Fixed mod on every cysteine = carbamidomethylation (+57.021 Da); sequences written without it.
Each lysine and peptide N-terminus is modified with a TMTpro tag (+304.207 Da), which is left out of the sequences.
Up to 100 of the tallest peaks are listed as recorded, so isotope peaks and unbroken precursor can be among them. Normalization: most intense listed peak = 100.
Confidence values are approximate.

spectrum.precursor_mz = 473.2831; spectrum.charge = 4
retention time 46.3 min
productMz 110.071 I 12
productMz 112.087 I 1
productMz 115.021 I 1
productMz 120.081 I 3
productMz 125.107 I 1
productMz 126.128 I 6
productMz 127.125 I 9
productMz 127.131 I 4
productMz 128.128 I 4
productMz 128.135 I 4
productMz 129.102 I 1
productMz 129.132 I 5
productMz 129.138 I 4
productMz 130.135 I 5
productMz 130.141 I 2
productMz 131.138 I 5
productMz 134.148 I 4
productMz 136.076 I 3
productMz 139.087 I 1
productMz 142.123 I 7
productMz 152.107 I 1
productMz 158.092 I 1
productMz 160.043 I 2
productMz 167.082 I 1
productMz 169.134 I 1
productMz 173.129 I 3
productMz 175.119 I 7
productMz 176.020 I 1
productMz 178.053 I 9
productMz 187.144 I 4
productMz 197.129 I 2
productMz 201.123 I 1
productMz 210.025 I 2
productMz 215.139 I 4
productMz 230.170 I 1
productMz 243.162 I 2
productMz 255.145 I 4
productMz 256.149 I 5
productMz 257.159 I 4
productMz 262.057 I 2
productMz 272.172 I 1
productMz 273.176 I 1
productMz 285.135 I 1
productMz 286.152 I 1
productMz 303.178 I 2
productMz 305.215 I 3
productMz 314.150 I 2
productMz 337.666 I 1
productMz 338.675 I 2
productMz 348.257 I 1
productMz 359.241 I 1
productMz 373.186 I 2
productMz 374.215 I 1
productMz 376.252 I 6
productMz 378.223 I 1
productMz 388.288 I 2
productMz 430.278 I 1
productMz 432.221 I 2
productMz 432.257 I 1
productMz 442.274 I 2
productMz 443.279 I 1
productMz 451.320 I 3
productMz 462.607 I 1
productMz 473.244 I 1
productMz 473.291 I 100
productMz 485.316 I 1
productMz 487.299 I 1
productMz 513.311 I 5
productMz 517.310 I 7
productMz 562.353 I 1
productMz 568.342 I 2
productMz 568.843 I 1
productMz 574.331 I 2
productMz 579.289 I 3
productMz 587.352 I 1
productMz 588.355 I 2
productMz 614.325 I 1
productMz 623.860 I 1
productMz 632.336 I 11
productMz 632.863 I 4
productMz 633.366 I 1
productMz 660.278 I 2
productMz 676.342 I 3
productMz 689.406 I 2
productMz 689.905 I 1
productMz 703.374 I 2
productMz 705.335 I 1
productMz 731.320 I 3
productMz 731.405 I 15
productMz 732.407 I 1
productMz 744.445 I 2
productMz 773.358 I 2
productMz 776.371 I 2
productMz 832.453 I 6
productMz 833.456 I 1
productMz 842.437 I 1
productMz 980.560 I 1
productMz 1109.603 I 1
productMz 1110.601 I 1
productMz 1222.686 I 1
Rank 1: AHLEKESIAQR (almost certain, 99%)
Modifications: only the fixed ones; Molecular formula: C70[13C]14H142N20[15N]4O24; Theoretical neutral mass: 1889.0980 Da; Precursor mass error: +2.8 ppm; Matched intensity: 31%; Bond coverage: 10 of 10; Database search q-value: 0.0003; Protein match: Dolichyl-phosphate beta-glucosyltransferase (Alg5, Q9DB25); Position in protein: 198-208; Organism: Mus musculus; Precursor neutral mass: 1889.103 Da
Peak annotations:
110.071  imm H
112.087  imm R-NH3
126.128  reporter
127.125  reporter
127.131  reporter
128.128  reporter
128.135  reporter
129.132  reporter
129.138  reporter
130.135  reporter
130.141  reporter
131.138  reporter
134.148  reporter
158.092  y1-NH3
175.119  y1
257.159  b2 2+
286.152  y2-NH3
303.178  y2
305.215  intact tag
348.257  a1
374.215  y3
376.252  b1
378.223  b4 2+
485.316  a2
487.299  y4
513.311  b2
568.342  y7 2+
568.843  y7 2+ iso1
574.331  y5
623.860  y8-H2O 2+
632.863  y8 2+
633.366  y8 2+ iso1
689.406  y9 2+
689.905  y9 2+ iso1
703.374  y6

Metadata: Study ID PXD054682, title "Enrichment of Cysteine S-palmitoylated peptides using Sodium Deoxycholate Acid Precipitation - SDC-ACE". Species in the dataset: Acyrthosiphon pisum and Mus musculus. The sample: material: tissue membrane protein fraction (pooled TMT mix of six tissues); tmt channels: kidney, heart, brain, liver, brown adipose tissue, white adipose tissue (2 replicates each), tissue mixture; extract: SDC-ACE enriched de-palmitoylated peptides; method: TMTpro labelling, high pH RP fractionation, Orbitrap Exploris 480, HCD; fraction: high pH fraction 05. Protease: trypsin. Fragmentation technique: HCD.